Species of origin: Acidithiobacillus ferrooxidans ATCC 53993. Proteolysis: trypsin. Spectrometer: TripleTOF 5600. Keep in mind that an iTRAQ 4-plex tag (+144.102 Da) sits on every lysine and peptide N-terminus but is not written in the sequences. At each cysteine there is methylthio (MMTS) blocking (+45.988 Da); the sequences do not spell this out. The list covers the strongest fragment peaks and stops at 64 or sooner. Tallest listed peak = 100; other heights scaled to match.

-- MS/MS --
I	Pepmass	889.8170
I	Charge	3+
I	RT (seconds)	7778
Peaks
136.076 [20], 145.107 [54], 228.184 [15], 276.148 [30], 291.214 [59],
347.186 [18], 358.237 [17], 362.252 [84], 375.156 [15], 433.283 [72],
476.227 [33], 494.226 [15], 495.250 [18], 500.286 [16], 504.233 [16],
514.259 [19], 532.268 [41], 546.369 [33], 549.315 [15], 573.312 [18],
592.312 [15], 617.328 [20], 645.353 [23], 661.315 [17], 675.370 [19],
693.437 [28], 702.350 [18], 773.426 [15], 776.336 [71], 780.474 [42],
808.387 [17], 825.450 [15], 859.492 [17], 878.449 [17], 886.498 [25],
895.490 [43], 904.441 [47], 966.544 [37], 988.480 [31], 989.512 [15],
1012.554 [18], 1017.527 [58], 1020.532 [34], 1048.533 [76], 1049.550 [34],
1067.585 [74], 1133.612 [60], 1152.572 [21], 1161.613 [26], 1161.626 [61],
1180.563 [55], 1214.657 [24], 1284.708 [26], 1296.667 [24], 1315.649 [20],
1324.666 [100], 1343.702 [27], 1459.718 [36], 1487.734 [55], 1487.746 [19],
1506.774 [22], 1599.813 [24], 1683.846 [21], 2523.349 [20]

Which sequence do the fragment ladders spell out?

In neutral form, the 3+ precursor at m/z 889.8170 has a mass of 2666.429 Da.

The y ions, taken from the C-terminus, build up from water plus a proton (19.018):
y1 291.214: +272.196 = K(+144.10)
y2 362.252: +71.038 = A
y3 433.283: +71.031 = A
y4 546.369: +113.086 = L/I
y5 693.437: +147.068 = F
y6 780.474: +87.037 = S
y7 895.490: +115.016 = D
y8 966.544: +71.054 = A
y9 1067.585: +101.041 = T
Gap from the last y ion to MH+: 1599.85 = a stretch that the mass alone does not identify

b series, read from the N-terminus, beginning at a proton (1.007):
b1 276.148: +275.141 = M with the terminal +144.10
b2 347.186: +71.038 = A
b3 476.227: +129.041 = E
b5 661.315: +185.088 = maybe A + N, or G + Q; order not shown
b6 776.336: +115.021 = D
b7 1048.533: +272.197 = K(+144.10)
b8 1161.613: +113.080 = L/I
b9 1324.666: +163.053 = Y
b10 1487.746: +163.080 = Y

Joining the ladders at b 1487.746 and y 1067.585: 113.11 = L/I

Putting the steps together: MAE[185.088 Da]DKLYYLTADSFLAAK. This is not a full sequence. L = Leu or Ile.

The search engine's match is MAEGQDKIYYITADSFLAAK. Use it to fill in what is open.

185.088 = GQ (calculated 185.080)
Total: 2666.399 Da calculated, 2666.429 Da from the precursor.

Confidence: 99%
Annotated peaks: 291.214 [y(1)], 362.252 [y(2)], 433.283 [y(3)], 546.369 [y(4)], 693.437 [y(5)], 780.474 [y(6)], 895.490 [y(7)], 966.544 [y(8)], 1067.585 [y(9)], 1506.774 [y(12)], 276.148 [b(1)], 347.186 [b(2)], 476.227 [b(3)], 661.315 [b(5)], 776.336 [b(6)], 1048.533 [b(7)], 1161.613 [b(8)], 1324.666 [b(9)], 1487.746 [b(10)], 1683.846 [b(12)-18], 878.449 [b(13)-17(2+)], 1020.532 [a(7)], 1133.612 [a(8)], 573.312 [int. GQDK], 136.076 [Y immonium]